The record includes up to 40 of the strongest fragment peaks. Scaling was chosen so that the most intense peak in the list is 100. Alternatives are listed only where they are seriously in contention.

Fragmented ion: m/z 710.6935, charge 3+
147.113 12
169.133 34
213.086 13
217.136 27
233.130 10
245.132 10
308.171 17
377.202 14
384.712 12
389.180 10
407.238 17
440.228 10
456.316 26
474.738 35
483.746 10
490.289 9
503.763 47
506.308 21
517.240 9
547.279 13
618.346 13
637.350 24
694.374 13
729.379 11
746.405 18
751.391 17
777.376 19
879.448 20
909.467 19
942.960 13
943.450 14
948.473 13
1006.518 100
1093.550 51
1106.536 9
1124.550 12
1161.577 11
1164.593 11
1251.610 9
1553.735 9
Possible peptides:
1. LGHVVMGGQSASPYQQLTEK	99%
Explained intensity: 74%
Protein's organism: Nasonia vitripennis
Identified fragments: 147.113 = y1, 377.202 = y3, 490.289 = y4, 618.346 = y5, 746.405 = y6, 909.467 = y7, 1006.518 = y8, 503.763 = y8++, 1093.550 = y9, 547.279 = y9++, 1164.593 = y10, 1251.610 = y11, 308.171 = b3, 407.238 = b4, 506.308 = b5, 637.350 = b6, 694.374 = b7, 751.391 = b8, 879.448 = b9, 440.228 = b9++, 483.746 = b10++, 1124.550 = b12, 729.379 = y6-NH3, 948.473 = b10-H2O, 474.738 = b10-H2O++, 1106.536 = b12-H2O, 389.180 = internal PYQ, 517.240 = internal PYQQ

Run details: Species sampled: Nasonia vitripennis. Tissues crushed in liquid nitrogen, lysed in PBS with 0.1% SDS and protease inhibitors; 15 µg short-run SDS-PAGE, single band in-gel reduced, alkylated, trypsin-digested; label-free nanoLC-MS/MS on Q Exactive HF. Enzyme used for proteolysis: trypsin. Data acquired on Q Exactive HF.